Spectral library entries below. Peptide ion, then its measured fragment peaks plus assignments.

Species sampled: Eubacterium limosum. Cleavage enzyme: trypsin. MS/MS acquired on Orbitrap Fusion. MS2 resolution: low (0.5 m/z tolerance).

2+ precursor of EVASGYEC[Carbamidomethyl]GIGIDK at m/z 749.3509
262.16 22 y(2)
408.17 10
432.21 72 y(4)
433.28 14 y(4) isotope
545.28 9 y(5)
561.18 11
589.25 19 b(6)-H2O
600.04 34 y(11)++
602.37 26 y(6)
635.27 60 y(12)++
635.93 19
696.11 18
696.87 100
714.22 61
718.33 19 b(7)-H2O
727.02 11
731.35 33
739.66 9
740.27 19 p-H2O++
740.89 15
762.36 42 y(7)
763.41 12 y(7) isotope
891.40 55 y(8)
892.37 21 y(8) isotope
1048.38 20 b(10)-H2O
1054.43 22 y(9)
1055.49 9 y(9) isotope
1066.43 27 b(10)
1067.38 9 b(10) isotope
1105.46 10 b(11)-H2O
1111.45 51 y(10)
1112.45 13 y(10) isotope
1198.43 46 y(11)
1199.49 17 y(11) isotope
1218.58 14 b(12)-H2O
1219.55 11 b(12)-H2O isotope
1236.48 18 b(12)
1237.47 13 b(12) isotope
1269.50 22 y(12)
1270.47 13 y(12) isotope
Estimated probability: 99%

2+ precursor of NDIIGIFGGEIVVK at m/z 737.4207
308.09 18
343.06 61 b(3)
456.12 24 b(4)
606.96 15
626.45 28 b(6) or y(6)-H2O
661.05 18
672.98 14
677.44 17
683.91 23
688.15 14
690.07 20
696.29 19
698.97 21
701.24 66 y(7)
702.31 100
703.01 17
706.01 45
710.94 29
714.73 22
716.11 14
717.05 35
718.93 32
719.84 82
725.30 13
727.98 48 p-H2O++
773.42 22 b(7)
823.54 19
848.39 54 y(8)
849.49 48
948.78 19
961.44 19 y(9)
965.86 20
1017.53 14
1018.58 95 y(10)
1019.55 45 y(10) isotope
1129.58 22 b(11)
1131.61 68 y(11)
1132.70 20 y(11) isotope
1228.63 14 b(12)
1327.69 28 b(13)
Estimated probability: 99%

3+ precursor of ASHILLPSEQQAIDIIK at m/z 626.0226
464.97 7 y(8)++
466.07 7
474.97 7 b(9)++
488.35 16 y(4)
489.41 5 y(4) isotope
502.69 6
522.34 8 b(5)
529.65 4
538.99 8 b(10)++
547.35 4
581.81 5
590.88 100
594.52 5
601.45 19 y(5)
602.81 29 b(11)++ or y(16)+++
603.51 19
604.60 6
612.69 10
613.31 7
614.02 6
614.62 16
616.32 5
620.21 6
635.47 26 b(6)
636.47 7 b(6) isotope
638.48 17 b(12)++
639.19 5
672.53 23 y(6)
673.53 11 y(6) isotope
678.07 10 y(12)++
678.83 4
680.78 5
695.25 23 b(13)++
800.47 15 y(7)
801.54 9
808.90 9 b(15)++
809.54 9
865.71 47 b(16)++
866.55 7
929.64 4
Estimated probability: 99%